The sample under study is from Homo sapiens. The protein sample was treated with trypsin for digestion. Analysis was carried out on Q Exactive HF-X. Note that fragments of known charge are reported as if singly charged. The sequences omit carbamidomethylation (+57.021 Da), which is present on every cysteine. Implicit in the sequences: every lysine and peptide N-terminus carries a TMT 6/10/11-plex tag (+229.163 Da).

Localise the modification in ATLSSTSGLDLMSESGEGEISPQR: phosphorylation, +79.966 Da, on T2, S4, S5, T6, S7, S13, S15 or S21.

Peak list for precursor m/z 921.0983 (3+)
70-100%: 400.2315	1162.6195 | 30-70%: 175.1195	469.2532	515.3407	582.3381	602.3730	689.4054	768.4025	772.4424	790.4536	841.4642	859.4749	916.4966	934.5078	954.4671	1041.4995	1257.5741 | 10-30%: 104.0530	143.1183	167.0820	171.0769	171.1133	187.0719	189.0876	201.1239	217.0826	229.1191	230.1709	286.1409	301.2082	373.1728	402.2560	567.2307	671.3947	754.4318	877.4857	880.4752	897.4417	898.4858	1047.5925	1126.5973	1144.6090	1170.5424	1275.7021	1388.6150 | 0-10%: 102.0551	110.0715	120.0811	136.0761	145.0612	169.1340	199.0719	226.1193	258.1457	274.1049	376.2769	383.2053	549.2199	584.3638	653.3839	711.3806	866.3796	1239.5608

A modification at S21 accounts for y4 at 567.2307 and y7 at 866.3796, whereas one at S15 does not. Putting the modification on S21 matches y4 at 567.2307 and y7 at 866.3796; putting it on S13 does not. ion(s): b8 at 934.5078, b9 at 1047.5925 and b10 at 1162.6195 | fits: S21 | does not fit: S7. The peptide is ATLSSTSGLDLMSESGEGEIS[Phospho]PQR; the site is S21.

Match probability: 99%
Labelled peaks: 1162.62 -> b10, 400.23 -> y3, 934.51 -> b8, 768.40 -> y7-H3PO4, 602.37 -> b4, 1041.50 -> y10-H3PO4, 916.50 -> b8-H2O, 469.25 -> y4-H3PO4, 1257.57 -> y12-H3PO4, 582.34 -> y5-H3PO4, 175.12 -> y1, 954.47 -> y9-H3PO4, 790.45 -> b6, 515.34 -> b3, 772.44 -> b6-H2O, 859.47 -> b7-H2O, 689.41 -> b5, 230.17 -> cleaved tag, 373.17 -> int. SGLD, 1047.59 -> b9, 402.26 -> b2, 1275.70 -> b11, 671.39 -> b5-H2O, 877.49 -> b7, 286.14 -> int. GLD, 229.12 -> int. LD, 1388.62 -> y13-H3PO4, 301.21 -> b1, 1170.54 -> y11-H3PO4, 171.11 -> int. GL, 104.05 -> M immonium, 217.08 -> int. SE, 201.12 -> int. LS, 187.07 -> int. GE, 1144.61 -> b10-H2O, 567.23 -> y4, 897.44 -> y8-H3PO4, 143.12 -> int. GL-CO, 189.09 -> int. ST, 171.08 -> int. ST-H2O, 383.21 -> y3-NH3, 226.12 -> int. PQ, 102.06 -> E immonium, 145.06 -> int. SG, 274.10 -> int. ESG, 711.38 -> y6-H3PO4, 258.15 -> int. SGL, 199.07 -> int. SE-H2O, 866.38 -> y7, 584.36 -> b4-H2O, 549.22 -> y4-H2O